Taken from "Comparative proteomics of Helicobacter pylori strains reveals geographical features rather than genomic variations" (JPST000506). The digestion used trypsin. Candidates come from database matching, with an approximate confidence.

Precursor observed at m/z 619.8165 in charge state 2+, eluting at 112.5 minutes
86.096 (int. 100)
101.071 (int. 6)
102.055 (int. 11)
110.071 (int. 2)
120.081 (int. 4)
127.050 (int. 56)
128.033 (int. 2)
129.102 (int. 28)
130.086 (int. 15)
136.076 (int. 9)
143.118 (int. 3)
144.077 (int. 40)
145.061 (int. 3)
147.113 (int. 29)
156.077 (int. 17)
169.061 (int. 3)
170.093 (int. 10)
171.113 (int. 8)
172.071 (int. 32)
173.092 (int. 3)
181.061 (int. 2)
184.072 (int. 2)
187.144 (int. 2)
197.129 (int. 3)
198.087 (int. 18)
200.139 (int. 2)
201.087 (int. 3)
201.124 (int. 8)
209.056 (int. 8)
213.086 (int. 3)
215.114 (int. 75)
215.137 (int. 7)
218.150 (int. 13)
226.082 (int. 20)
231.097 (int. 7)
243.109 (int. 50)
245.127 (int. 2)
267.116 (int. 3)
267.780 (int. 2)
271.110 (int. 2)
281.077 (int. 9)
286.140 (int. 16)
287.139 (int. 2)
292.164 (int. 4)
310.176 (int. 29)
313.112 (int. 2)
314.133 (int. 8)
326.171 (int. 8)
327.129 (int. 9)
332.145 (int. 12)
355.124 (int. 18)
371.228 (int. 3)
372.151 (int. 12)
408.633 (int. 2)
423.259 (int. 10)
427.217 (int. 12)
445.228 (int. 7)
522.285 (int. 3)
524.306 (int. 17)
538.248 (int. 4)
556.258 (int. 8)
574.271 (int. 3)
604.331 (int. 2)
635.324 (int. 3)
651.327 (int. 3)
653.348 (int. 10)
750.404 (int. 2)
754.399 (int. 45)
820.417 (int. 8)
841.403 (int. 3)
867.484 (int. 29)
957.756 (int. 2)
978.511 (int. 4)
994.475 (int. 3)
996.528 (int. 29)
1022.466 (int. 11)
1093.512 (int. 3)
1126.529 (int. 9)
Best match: (cam)-NAEITETIYK, 80%
Assignments:
- 147.113: y1+
- 310.176: y2+
- 423.259: y3+
- 524.306: y4+
- 653.348: y5+
- 754.399: y6+
- 867.484: y7+
- 996.528: y8+
- 172.071: b1+
- 243.109: b2+
- 372.151: b3+
- 129.102: y1-H2O+
- 130.086: y1-NH3+
- 292.164: y2-H2O+
- 978.511: y8-H2O+
- 226.082: b2-NH3+
- 355.124: b3-NH3+
- 144.077: a1+
- 215.114: a2+
- 173.092: int AE-CO
- 187.144: int IT-CO
- 197.129: int IT-H2O
- 201.087: int AE
- 213.086: int TE-H2O
- 215.137: int IT
- 231.097: int TE
- 314.133: int TET-H2O
- 332.145: int TET
- 445.228: int ITET
- 86.096: Imm-L/I
- 102.055: Imm-E
- 136.076: Imm-Y